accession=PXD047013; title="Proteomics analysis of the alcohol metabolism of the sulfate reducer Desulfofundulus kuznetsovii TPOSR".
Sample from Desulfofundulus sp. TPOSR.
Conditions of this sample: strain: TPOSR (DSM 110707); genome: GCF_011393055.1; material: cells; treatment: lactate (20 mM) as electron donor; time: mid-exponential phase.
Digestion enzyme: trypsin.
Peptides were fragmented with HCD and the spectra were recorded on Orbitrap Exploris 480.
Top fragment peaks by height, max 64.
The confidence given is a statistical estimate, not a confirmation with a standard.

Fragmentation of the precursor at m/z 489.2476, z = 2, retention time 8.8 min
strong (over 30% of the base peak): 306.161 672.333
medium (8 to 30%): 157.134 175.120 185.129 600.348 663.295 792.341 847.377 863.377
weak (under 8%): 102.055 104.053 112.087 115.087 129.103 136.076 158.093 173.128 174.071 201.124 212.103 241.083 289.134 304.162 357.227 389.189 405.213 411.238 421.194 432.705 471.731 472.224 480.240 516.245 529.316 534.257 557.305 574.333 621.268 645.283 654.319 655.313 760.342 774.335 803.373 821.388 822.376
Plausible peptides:
1. LSRAEDMR: 0.99
Modified residues: none | Explained intensity: 72% | Backbone bonds with an ion: 6 of 7 | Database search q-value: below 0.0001 | Source protein: Carbamoyl phosphate synthase large chain (carB, A0A1M6BTE4) | Stretches of unproven order: A4-E5
Assigned peaks:
Imm-E 102.055
Imm-M 104.053
Imm-R-NH3 112.087
y1-NH3 158.093
a2 173.128
y1 175.120
b2 201.124
y2-NH3 289.134
y2 306.161
b3 357.227
y6 2+ 389.189
b4-NH3 411.238
y7 2+ 432.705
prec-H2O 2+ 480.240
b5 557.305
y5 621.268
b6-H2O 654.319
b6-NH3 655.313
b6 672.333
y6-NH3 760.342
b7 803.373
y7-NH3 847.377
Looks chimeric with: LAEEETER, 2+, precursor 488.73. Ions: b2 185.129, y2 304.162, y3 405.213, y4 534.257, y5 663.295, y6 792.341, y7 863.377